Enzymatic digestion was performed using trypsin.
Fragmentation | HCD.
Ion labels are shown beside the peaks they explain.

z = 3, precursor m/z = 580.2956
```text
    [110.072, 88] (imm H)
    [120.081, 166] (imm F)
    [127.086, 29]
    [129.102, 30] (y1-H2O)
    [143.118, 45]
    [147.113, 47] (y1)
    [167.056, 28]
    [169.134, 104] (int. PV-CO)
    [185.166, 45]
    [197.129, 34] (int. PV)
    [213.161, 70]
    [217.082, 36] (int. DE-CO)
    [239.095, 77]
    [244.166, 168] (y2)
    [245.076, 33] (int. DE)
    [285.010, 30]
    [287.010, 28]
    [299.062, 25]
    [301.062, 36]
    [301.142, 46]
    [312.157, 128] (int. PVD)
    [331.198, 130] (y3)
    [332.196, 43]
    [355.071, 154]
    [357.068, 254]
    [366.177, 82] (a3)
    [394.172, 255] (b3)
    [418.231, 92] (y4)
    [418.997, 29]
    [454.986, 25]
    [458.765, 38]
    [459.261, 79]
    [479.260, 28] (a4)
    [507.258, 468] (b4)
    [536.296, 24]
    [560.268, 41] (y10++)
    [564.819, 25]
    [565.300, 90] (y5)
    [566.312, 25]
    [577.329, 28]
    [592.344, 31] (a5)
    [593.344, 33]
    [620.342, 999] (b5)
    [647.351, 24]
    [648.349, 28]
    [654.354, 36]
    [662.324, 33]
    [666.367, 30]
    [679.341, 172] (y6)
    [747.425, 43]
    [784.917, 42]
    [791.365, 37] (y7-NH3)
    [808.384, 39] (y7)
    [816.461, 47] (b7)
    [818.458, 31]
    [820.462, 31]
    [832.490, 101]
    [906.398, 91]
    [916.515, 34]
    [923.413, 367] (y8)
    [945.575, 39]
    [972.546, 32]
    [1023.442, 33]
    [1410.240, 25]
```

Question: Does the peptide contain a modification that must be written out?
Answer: Yes. On the peptide: acetylation on the N-terminus.

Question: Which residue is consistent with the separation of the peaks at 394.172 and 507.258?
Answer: The gap amounts to 113.086; the matching residue is leucine or isoleucine (L/I) at residue mass 113.084.

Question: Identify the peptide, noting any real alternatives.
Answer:
#1 (ac)-VDHLLPVDENFSSPK, probability 99%

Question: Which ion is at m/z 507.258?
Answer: m/z 507.258 represents b4, namely the first 4 residues (VDHL), charge 1+.